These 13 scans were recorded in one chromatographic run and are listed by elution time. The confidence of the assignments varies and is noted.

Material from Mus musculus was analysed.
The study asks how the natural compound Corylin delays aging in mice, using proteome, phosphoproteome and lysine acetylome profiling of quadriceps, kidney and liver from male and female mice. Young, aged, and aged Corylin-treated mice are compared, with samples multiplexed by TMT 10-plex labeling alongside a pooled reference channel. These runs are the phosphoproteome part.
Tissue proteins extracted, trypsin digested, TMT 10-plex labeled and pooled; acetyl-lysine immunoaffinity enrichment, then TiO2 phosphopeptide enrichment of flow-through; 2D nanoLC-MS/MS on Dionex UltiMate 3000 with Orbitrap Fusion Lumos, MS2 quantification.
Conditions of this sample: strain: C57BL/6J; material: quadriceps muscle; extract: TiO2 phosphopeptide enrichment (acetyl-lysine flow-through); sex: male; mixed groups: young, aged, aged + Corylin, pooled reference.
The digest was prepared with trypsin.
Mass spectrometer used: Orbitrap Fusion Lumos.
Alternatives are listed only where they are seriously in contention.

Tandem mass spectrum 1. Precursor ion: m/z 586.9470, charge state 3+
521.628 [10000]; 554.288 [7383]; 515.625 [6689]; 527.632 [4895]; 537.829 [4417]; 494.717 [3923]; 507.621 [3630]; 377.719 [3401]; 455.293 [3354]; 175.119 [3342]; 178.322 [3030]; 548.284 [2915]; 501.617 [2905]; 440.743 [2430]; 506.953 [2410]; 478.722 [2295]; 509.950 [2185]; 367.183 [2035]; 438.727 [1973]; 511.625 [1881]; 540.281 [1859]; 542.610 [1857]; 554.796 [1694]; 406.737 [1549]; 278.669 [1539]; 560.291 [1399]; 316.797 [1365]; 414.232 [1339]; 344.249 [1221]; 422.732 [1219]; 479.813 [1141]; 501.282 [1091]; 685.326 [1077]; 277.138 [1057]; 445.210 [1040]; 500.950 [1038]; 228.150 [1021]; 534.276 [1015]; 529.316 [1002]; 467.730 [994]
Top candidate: (+229.16)-RS(+79.97)PTSS(+79.97)PTPQRR (35%); else (+229.16)-RS(+79.97)PTSSPT(+79.97)PQRR (20%); else (+229.16)-RS(+79.97)PT(+79.97)SSPTPQRR (20%); else (+229.16)-RS(+79.97)PTS(+79.97)SPTPQRR (5%)
Too few site-determining ions to place the modification firmly.
From protein: Dynamin-1 (Dnm1, P39053)
Fragment annotation for the leading candidate: 175.12: y1, 228.15: b2-H3PO4^2, 277.14: b2^2, 278.67: y4^2, 367.18: b4-H2O^2, 377.72: y6^2, 455.29: b2-H3PO4, 554.29: prec-H3PO4^3, 554.80: y10-H3PO4^2

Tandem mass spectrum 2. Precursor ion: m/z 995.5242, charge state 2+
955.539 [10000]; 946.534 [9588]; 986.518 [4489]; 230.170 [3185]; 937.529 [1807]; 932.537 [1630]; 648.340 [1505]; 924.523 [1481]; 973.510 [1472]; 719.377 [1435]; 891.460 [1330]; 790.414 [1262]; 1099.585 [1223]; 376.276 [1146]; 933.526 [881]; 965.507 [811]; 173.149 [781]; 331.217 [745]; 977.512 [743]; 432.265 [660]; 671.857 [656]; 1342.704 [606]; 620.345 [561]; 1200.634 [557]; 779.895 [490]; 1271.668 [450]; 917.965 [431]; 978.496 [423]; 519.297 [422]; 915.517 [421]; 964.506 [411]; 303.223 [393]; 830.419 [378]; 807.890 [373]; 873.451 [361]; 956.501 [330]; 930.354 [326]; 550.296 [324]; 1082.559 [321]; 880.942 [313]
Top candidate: (+229.16)-TTSEAATPNRY(+79.97)LK(+229.16) (99%)
Modifications: a TMT 6/10/11-plex tag on the N-terminus, phosphorylation on Y11 and a TMT 6/10/11-plex tag on K13
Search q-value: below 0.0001
From protein: Myomesin 2 (Myom2, Q14BI5)
Residues the ladder does not order: P8-L12
Fragment annotation: 230.17: cleaved tag, 303.22: a1, 331.22: b1, 376.28: y1, 432.27: b2, 519.30: b3, 550.30: y6^2, 620.35: a4, 648.34: b4, 671.86: y9^2, 719.38: b5, 779.90: y11^2, 790.41: b6, 807.89: b12^2, 830.42: y12^2, 873.45: b7-H2O, 891.46: b7, 946.53: prec-H3PO4^2, 986.52: prec-H2O^2, 1082.56: y6-NH3, 1099.59: y6, 1200.63: y7, 1271.67: y8, 1342.70: y9

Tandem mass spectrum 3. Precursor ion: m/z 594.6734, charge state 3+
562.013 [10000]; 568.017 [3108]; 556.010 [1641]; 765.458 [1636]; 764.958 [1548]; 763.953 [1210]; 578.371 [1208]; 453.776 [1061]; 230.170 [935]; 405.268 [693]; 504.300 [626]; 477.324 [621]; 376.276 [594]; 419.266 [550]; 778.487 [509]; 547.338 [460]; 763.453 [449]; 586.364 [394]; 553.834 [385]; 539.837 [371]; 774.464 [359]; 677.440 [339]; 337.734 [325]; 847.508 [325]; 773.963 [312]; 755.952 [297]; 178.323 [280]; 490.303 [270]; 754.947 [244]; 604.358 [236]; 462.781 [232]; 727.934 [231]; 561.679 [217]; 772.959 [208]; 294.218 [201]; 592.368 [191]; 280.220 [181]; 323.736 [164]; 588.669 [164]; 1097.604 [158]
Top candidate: (+229.16)-K(+229.16)SYS(+79.97)TVTTK(+229.16) (98%)
Modifications: a TMT 6/10/11-plex tag on the N-terminus, a TMT 6/10/11-plex tag on K1, phosphorylation on S4 and a TMT 6/10/11-plex tag on K9
From protein: Titin (Ttn, A2ASS6)
Residues the ladder does not order: none
Fragment annotation: 230.17: cleaved tag, 294.22: b1^2, 337.73: b2^2, 376.28: y1, 419.27: b3^2, 453.78: b4-H3PO4^2, 477.32: y2, 504.30: b5-H3PO4^2, 553.83: b6-H3PO4^2, 562.01: prec-H3PO4^3, 578.37: y3, 588.67: prec-H2O^3, 604.36: b7-H3PO4^2, 677.44: y4, 778.49: y5, 847.51: y6-H3PO4, 1097.60: y8-H3PO4

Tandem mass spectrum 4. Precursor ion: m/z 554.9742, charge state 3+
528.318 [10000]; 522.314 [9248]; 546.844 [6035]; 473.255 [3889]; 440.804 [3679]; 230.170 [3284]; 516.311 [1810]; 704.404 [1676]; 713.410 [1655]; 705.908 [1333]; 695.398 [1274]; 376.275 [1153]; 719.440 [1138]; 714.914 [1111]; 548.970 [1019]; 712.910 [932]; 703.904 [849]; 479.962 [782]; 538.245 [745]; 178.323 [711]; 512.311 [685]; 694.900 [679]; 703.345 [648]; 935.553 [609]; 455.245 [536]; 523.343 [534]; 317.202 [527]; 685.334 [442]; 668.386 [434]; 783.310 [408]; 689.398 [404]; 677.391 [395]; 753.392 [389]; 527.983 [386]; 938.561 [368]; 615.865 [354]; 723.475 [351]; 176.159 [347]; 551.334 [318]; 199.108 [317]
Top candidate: (+229.16)-SSS(+79.97)PDK(+229.16)FK(+229.16) (80%); else (+229.16)-SS(+79.97)SPDK(+229.16)FK(+229.16) (15%)
Too few site-determining ions to place the modification firmly.
From protein: Coiled-coil domain-containing protein 6 (Ccdc6, D3YZP9)
Fragment annotation for the leading candidate: 230.17: cleaved tag, 317.20: b1, 376.28: y1, 440.80: y3^2, 473.26: b3-H3PO4, 522.31: prec-H3PO4^3, 523.34: y2, 546.84: y5^2, 548.97: prec-H2O^3, 685.33: b5-H3PO4, 783.31: b5

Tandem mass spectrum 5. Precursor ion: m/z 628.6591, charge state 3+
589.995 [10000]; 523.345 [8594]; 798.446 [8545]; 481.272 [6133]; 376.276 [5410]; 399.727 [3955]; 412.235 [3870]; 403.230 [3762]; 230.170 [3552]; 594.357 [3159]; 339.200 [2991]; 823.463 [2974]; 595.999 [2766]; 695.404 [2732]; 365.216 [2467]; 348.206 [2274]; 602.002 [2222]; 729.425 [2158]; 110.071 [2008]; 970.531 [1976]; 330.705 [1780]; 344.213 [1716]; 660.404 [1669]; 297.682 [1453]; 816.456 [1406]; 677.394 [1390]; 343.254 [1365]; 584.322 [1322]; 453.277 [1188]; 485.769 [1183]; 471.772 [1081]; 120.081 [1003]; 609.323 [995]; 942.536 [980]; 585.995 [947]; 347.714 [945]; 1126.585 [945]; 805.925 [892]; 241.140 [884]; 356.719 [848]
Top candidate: (+229.16)-NHLTQFSS(+79.97)HFK(+229.16) (95%)
Modifications: a TMT 6/10/11-plex tag on the N-terminus, phosphorylation on S8 and a TMT 6/10/11-plex tag on K11
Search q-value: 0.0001
From protein: Glycogen debranching enzyme (Agl, F8VPN4)
Residues the ladder does not order: S7-S8
Fragment annotation: 110.07: imm. H, 120.08: imm. F, 230.17: cleaved tag, 241.14: b2^2, 297.68: b3^2, 330.71: y3^2, 339.20: b4-H2O^2, 344.21: b1, 348.21: b4^2, 365.22: y4-H3PO4^2, 376.28: y1, 403.23: b5-H2O^2, 412.24: b5^2, 453.28: a2, 481.27: b2, 485.77: b6^2, 523.35: y2, 594.36: b3, 596.00: prec-H3PO4^3, 660.40: y3, 677.39: b4-H2O, 695.40: b4, 729.43: y4-H3PO4, 816.46: y5-H3PO4, 823.46: b5, 942.54: a6, 970.53: b6, 1126.59: b8-H3PO4

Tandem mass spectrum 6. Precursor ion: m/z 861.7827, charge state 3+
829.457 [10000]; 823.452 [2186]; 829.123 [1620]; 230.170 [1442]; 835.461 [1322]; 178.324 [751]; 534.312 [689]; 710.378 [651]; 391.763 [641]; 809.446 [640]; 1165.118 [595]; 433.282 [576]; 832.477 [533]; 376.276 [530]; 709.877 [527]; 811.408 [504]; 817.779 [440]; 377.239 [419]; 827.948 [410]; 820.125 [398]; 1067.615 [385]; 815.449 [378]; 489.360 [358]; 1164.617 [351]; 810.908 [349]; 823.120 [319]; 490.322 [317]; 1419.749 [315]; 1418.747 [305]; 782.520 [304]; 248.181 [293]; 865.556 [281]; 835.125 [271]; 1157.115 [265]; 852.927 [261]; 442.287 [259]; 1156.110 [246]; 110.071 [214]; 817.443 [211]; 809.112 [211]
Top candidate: (+229.16)-FIINDREVSDSDT(+79.97)HRIK(+229.16) (95%); else (+229.16)-FIINDREVSDS(+79.97)DTHRIK(+229.16) (5%)
Too few site-determining ions to place the modification firmly.
Modifications: a TMT 6/10/11-plex tag on the N-terminus, phosphorylation on T13 and a TMT 6/10/11-plex tag on K17
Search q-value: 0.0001
From protein: Myomesin 2 (Myom2, Q14BI5)
Residues the ladder does not order: I3-D5, R6-D10, S11-D12, H14-R15
Fragment annotation for the leading candidate: 110.07: imm. H, 230.17: cleaved tag, 376.28: y1, 377.24: b1, 391.76: y4^2, 433.28: y5-H3PO4^2, 489.36: y2, 490.32: b2, 534.31: y7-H3PO4^2, 709.88: b10^2, 710.38: b10^2+i, 782.52: y4, 810.91: b12^2, 811.41: b12^2+i, 815.45: b5-NH3, 829.12: prec-H3PO4^3, 832.48: b5, 865.56: y5-H3PO4, 1067.62: y7-H3PO4, 1418.75: b10, 1419.75: b10+i

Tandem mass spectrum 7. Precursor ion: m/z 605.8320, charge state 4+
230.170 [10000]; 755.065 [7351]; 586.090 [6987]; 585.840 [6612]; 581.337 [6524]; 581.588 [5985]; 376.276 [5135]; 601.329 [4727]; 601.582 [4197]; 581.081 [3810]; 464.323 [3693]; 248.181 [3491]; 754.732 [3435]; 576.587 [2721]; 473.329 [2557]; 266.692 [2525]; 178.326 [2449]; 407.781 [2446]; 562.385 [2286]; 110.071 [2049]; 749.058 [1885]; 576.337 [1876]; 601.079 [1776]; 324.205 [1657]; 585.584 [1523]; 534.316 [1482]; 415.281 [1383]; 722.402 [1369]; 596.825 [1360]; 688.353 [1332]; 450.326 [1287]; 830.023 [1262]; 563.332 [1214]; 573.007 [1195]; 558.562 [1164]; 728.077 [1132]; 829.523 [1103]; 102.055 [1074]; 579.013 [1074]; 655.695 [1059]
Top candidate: (+229.16)-IK(+229.16)ELTY(+79.97)QTEEDRK(+229.16) (65%); else (+229.16)-IK(+229.16)ELT(+79.97)YQTEEDRK(+229.16) (15%); else (+229.16)-IK(+229.16)ELTYQT(+79.97)EEDRK(+229.16) (5%)
Too few site-determining ions to place the modification firmly.
From protein: Myosin-7 (Myh7, Q91Z83)
Fragment annotation for the leading candidate: 102.06: imm. E, 230.17: cleaved tag, 266.69: y2^2, 324.21: y3^2, 376.28: y1, 415.28: b3^2, 581.34: prec-H3PO4^4, 581.59: prec-H3PO4^4+i, 601.33: prec-H2O^4, 601.58: prec-NH3^4

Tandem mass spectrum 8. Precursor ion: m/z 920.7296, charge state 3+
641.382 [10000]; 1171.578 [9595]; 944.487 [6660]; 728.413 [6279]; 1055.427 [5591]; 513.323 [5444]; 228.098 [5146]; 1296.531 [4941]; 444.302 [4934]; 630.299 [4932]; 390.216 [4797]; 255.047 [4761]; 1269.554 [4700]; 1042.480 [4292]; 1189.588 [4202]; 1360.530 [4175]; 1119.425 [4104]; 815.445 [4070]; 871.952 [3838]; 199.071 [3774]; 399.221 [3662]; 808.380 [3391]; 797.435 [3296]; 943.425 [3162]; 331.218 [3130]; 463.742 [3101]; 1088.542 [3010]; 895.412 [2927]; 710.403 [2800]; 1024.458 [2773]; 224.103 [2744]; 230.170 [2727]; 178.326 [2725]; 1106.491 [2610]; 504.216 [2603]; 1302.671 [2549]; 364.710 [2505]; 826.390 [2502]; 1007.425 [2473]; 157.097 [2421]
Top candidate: (+229.16)-TLS(+79.97)QSSESGTLPSGPPGHTM(+15.99)EVSC(+45.99) (98%)
Modifications: a TMT 6/10/11-plex tag on the N-terminus, phosphorylation on S3, oxidation on M20 and methylthio (MMTS) blocking on C24
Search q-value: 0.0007
From protein: Protein NDRG2 (Ndrg2, Q9QYG0)
Residues the ladder does not order: S3-S5, S6-L11, P12-G14, P15-V22, S23-C24
Fragment annotation: 230.17: cleaved tag, 255.05: y2, 331.22: b1, 399.22: internal TLPS, 444.30: b2, 513.32: b3-H3PO4, 641.38: b4-H3PO4, 728.41: b5-H3PO4, 808.38: b5-H2O, 815.45: b6-H3PO4, 826.39: b5, 895.41: b6-H2O, 944.49: b7-H3PO4, 1024.46: b7-H2O, 1055.43: y10-CH4SO, 1088.54: b9-H3PO4, 1119.43: y10, 1189.59: b10-H3PO4, 1269.55: b10-H2O, 1296.53: y13-CH4SO, 1302.67: b11-H3PO4, 1360.53: y13

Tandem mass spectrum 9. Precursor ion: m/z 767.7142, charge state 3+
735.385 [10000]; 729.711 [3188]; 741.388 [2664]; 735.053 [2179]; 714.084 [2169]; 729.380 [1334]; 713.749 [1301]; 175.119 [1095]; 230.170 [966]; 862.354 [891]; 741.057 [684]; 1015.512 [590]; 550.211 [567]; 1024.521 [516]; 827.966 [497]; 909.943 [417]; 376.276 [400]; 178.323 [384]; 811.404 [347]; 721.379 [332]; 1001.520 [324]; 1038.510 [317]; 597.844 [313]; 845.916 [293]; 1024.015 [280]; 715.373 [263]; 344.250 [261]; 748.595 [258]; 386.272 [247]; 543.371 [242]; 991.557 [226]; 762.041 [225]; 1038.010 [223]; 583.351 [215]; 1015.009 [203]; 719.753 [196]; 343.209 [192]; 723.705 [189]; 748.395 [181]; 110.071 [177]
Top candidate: (+229.16)-RQS(+79.97)FASLALRPQSPC(+45.99)ER (55%); else (+229.16)-RQSFAS(+79.97)LALRPQSPC(+45.99)ER (30%); else something unlisted (15%)
Too few site-determining ions to place the modification firmly.
From protein: Ankyrin 3, epithelial (Ank3, S4R2S8)
Fragment annotation for the leading candidate: 175.12: y1, 230.17: cleaved tag, 386.27: b1, 550.21: y4, 583.35: b3-H3PO4, 735.05: prec-H3PO4^3, 762.04: prec-NH3^3, 862.35: y7, 1015.01: b16-H3PO4^2

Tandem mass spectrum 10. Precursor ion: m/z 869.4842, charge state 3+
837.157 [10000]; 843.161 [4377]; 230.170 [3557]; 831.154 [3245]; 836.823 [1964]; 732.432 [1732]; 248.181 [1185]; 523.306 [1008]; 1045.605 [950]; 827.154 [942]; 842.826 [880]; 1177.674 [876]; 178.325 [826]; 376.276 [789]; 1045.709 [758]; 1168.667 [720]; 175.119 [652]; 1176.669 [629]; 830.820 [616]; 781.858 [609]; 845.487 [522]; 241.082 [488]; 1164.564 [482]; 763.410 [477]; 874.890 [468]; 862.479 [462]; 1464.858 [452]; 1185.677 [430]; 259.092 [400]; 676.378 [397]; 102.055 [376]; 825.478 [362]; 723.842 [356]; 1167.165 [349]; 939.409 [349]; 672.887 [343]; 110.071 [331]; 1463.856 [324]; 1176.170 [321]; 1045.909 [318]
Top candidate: (+229.16)-ASSGK(+229.16)SS(+79.97)PFK(+229.16)VSPLSFGR (65%); else (+229.16)-AS(+79.97)SGK(+229.16)SSPFK(+229.16)VSPLSFGR (10%); else (+229.16)-ASS(+79.97)GK(+229.16)SSPFK(+229.16)VSPLSFGR (5%); else (+229.16)-ASSGK(+229.16)S(+79.97)SPFK(+229.16)VSPLSFGR (5%)
Too few site-determining ions to place the modification firmly.
From protein: Caveolae-associated protein 2 (Cavin2, Q63918)
Fragment annotation for the leading candidate: 175.12: y1, 230.17: cleaved tag, 523.31: b7-H3PO4^2, 676.38: y6, 732.43: y11^2, 763.41: y7, 836.82: prec-H3PO4^3, 862.48: y8, 1045.61: b7-H3PO4, 1463.86: y11, 1464.86: y11+i

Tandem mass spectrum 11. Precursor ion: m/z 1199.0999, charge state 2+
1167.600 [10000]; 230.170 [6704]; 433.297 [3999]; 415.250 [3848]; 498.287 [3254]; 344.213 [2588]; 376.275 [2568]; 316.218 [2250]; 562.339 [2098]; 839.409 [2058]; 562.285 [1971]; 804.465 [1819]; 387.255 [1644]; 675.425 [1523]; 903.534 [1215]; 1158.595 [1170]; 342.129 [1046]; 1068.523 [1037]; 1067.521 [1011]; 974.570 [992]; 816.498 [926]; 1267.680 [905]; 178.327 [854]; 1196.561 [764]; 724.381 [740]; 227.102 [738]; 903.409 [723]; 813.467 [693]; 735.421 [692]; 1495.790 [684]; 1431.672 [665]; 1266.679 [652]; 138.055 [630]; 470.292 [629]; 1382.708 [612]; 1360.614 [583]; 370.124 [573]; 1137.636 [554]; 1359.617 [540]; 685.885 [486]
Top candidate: (+229.16)-NAM(+15.99)PEDIDEYAVEIEGK(+229.16) (99%)
Modifications: a TMT 6/10/11-plex tag on the N-terminus, oxidation on M3 and a TMT 6/10/11-plex tag on K17
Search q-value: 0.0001
From protein: Titin (Ttn, A2ASS6)
Residues the ladder does not order: P4-D6, I7-D8
Fragment annotation: 227.10: internal PE, 230.17: cleaved tag, 316.22: a1, 342.13: internal PED, 344.21: b1, 376.28: y1, 387.26: a2, 415.25: b2, 433.30: y2, 498.29: b3-CH4SO, 562.29: b3, 562.34: y3, 675.43: y4, 724.38: b5-CH4SO, 804.47: y5, 839.41: b6-CH4SO, 903.41: b6, 903.53: y6, 974.57: y7, 1067.52: b8-CH4SO, 1068.52: b8-CH4SO+i, 1137.64: y8, 1196.56: b9-CH4SO, 1266.68: y9, 1267.68: y9+i, 1359.62: b10-CH4SO, 1360.61: b10-CH4SO+i

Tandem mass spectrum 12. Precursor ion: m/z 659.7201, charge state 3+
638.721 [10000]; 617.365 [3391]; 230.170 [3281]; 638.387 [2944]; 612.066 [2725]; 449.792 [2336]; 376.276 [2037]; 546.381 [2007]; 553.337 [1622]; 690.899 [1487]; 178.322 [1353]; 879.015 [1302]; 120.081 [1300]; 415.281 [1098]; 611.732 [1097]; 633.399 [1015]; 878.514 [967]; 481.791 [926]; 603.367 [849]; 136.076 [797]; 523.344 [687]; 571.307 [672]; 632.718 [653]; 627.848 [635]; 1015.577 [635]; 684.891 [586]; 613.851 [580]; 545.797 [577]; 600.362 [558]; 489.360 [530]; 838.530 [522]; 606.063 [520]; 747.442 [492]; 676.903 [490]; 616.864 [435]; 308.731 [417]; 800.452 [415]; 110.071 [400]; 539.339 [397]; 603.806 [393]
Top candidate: (+229.16)-M(+15.99)K(+229.16)LDY(+79.97)ILGLK(+229.16) (90%)
Modifications: a TMT 6/10/11-plex tag on the N-terminus, oxidation on M1, a TMT 6/10/11-plex tag on K2, phosphorylation on Y5 and a TMT 6/10/11-plex tag on K10
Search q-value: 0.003
From protein: Small ribosomal subunit protein uS4 (Rps9, Q6ZWN5)
Residues the ladder does not order: M1-D4, Y5-L7
Fragment annotation: 136.08: imm. Y, 230.17: cleaved tag, 376.28: y1, 481.79: b4^2, 489.36: y2, 546.38: y3, 638.39: prec-CH4SO^3, 1015.58: y6

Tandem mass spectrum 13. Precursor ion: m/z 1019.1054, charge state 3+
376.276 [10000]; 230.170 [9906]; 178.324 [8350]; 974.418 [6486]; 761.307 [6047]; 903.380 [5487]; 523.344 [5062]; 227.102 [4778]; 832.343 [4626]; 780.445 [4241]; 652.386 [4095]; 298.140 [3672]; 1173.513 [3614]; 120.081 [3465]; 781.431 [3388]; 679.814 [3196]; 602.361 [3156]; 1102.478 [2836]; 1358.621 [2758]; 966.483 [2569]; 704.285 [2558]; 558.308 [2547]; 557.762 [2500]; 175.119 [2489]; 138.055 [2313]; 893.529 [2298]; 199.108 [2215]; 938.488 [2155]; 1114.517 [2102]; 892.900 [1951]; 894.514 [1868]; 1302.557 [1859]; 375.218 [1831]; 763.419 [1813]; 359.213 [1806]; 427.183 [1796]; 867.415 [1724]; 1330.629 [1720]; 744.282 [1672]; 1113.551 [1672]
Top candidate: (+229.16)-RFS(+79.97)FC(+45.99)FSPEPEAEAQAAAGPGPC(+45.99)ER (60%); else (+229.16)-RFSFC(+45.99)FS(+79.97)PEPEAEAQAAAGPGPC(+45.99)ER (25%)
Too few site-determining ions to place the modification firmly.
From protein: Sequestosome-1 (Sqstm1, Q64337)
Fragment annotation for the leading candidate: 120.08: imm. F, 175.12: y1, 230.17: cleaved tag, 298.14: internal PEA, 375.22: b4-H3PO4^2, 427.18: internal EPEA, 602.36: b3-H3PO4, 679.81: b9-H3PO4^2, 704.29: y6, 744.28: y7-NH3, 761.31: y7, 832.34: y8, 892.90: b13-H3PO4^2, 903.38: y9, 974.42: y10, 1102.48: y11, 1173.51: y12, 1302.56: y13, 1358.62: b9-H3PO4